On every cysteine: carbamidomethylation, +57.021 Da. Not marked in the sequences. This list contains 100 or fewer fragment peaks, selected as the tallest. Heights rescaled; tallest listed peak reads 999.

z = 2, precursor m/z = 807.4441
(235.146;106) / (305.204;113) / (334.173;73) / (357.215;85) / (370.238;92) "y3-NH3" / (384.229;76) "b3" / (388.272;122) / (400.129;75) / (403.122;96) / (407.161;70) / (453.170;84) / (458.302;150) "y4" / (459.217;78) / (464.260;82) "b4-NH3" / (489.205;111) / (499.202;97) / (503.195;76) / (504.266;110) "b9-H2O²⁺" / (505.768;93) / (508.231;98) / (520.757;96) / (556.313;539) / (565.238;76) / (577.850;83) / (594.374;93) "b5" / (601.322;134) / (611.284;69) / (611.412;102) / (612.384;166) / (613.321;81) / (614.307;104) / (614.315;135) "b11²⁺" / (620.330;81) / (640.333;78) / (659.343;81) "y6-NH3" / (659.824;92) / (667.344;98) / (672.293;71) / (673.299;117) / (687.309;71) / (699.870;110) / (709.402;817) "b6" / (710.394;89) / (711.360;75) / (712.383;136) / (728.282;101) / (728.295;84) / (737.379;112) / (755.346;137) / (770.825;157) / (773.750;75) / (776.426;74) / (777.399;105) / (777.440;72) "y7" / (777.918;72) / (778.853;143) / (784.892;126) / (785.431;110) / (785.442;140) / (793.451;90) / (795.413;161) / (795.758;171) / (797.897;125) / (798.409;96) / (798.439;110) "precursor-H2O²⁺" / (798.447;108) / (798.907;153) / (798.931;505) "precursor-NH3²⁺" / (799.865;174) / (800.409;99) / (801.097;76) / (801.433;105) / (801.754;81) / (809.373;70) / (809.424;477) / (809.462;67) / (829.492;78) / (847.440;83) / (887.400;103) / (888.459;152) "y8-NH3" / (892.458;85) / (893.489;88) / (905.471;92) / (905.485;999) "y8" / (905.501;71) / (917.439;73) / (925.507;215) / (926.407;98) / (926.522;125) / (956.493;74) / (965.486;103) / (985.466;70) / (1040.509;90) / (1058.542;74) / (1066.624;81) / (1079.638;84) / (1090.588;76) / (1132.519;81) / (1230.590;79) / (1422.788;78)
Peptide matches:
  RINPLDQTSMALVR: 90%
Elemental formula: C68H120N22O21S; Theoretical neutral mass: 1612.8719 Da; Backbone bonds with an ion: 6 of 13; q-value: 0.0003; Precursor neutral mass: 1612.874 Da; Order not fixed by the main ion series: R1-N3, P4-L5, T8-M10, L12-R14

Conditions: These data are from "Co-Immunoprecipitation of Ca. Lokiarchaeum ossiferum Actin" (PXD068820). This one is from Candidatus Lokiarchaeum ossiferum. Conditions of this sample: material: formaldehyde-crosslinked cell lysate; treatment: IgG beads (control); extract: immunoprecipitation, on-bead digest. The digest was prepared with trypsin. Run on timsTOF HT.